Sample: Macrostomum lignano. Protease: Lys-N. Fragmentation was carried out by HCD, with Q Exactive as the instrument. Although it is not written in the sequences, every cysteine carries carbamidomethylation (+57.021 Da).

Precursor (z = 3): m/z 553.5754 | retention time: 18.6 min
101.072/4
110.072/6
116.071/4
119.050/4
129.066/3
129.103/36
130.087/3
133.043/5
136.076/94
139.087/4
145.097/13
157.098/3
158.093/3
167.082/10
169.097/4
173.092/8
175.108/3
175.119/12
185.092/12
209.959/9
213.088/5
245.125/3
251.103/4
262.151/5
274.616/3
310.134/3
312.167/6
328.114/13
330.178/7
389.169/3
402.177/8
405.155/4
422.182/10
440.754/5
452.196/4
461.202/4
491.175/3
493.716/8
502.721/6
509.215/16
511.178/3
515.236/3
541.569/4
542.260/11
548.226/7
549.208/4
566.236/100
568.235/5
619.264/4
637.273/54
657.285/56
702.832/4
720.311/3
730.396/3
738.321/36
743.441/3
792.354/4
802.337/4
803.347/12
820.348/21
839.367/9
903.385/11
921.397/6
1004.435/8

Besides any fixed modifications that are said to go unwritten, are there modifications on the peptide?
None.

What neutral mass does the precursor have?
Using (m/z − 1.00728) × 3, the mass is 1657.704 Da.

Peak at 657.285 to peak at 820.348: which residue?
The interval measures 163.063 and matches tyrosine (Y), residue mass 163.063.

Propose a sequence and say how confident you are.
KGGSPDDYTTAGSCSR (99%)

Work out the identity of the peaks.
101.072 (internal AG-CO) | 129.066 (internal AG) | 133.043 (imm C(cam)) | 136.076 (imm Y) | 145.097 (internal TA-CO) | 157.098 (internal SP-CO) | 158.093 (y1-NH3) | 167.082 (internal SP-H2O) | 169.097 (b2-NH3) | 173.092 (internal TA) | 175.119 (y1) | 185.092 (internal SP) | 213.088 (internal PD) | 245.125 (y2-NH3) | 262.151 (y2) | 274.616 (y5-H2O++) | 310.134 (y6-H2O++) | 312.167 (b4-H2O) | 328.114 (internal PDD) | 330.178 (b4) | 405.155 (y3-NH3) | 422.182 (y3) | 452.196 (b9-H2O++) | 461.202 (b9++) | 491.175 (internal PDDY) | 502.721 (b10-H2O++) | 509.215 (y4) | 542.260 (b6) | 548.226 (y5-H2O) | 549.208 (y5-NH3) | 566.236 (y5) | 637.273 (y6) | 657.285 (b7) | 720.311 (y7-H2O) | 738.321 (y7) | 792.354 (a8) | 802.337 (b8-H2O) | 820.348 (b8) | 839.367 (y8) | 903.385 (b9-H2O) | 921.397 (b9) | 1004.435 (b10-H2O)

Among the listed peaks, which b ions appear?
b4, b6, b7, b8 and b9.

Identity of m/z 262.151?
The peak at m/z 262.151 is y2: the last 2 residues (SR), charge 1+.

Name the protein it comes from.
Uncharacterized protein (BOX15_Mlig033824g1, A0A267DV21), residues 203 to 218; it is shared, with other genes numbering 4.

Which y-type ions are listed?
y1, y2, y3, y4, y5, y6, y7 and y8.